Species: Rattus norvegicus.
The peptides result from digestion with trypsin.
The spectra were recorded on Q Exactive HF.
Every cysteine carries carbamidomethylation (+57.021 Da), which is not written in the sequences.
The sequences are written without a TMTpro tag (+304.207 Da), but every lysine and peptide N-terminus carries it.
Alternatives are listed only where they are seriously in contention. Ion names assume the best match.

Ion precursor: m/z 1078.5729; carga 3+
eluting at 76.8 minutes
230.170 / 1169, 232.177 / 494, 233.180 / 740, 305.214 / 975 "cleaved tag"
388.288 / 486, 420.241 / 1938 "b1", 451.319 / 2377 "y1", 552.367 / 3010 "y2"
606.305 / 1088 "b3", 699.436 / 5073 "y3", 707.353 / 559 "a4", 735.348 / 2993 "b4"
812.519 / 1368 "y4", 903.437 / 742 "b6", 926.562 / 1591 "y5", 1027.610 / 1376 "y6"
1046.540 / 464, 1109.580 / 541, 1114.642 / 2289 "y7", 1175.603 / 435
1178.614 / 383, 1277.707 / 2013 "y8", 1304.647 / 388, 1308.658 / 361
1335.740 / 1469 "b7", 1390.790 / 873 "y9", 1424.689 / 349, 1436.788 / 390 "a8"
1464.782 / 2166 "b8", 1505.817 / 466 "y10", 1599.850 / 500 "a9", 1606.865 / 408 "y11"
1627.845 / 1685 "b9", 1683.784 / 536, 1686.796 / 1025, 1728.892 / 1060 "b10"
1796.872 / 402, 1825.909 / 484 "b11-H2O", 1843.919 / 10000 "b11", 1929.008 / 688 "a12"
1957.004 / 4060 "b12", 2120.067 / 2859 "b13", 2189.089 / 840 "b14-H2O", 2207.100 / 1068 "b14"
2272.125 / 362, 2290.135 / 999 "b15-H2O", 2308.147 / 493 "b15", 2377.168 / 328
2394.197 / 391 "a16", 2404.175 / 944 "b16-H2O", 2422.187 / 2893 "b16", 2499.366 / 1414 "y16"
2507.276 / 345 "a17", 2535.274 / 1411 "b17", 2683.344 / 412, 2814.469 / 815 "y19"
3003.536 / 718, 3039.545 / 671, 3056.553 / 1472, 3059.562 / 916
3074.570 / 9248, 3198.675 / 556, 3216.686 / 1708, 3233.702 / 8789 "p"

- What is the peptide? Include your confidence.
  DGEEPAKEYTDIYSTNIFTK, almost certain, 99%

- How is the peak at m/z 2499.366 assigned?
  The signal at m/z 2499.366 is annotated y16: the last 16 residues (PAKEYTDIYSTNIFTK), charge 1+.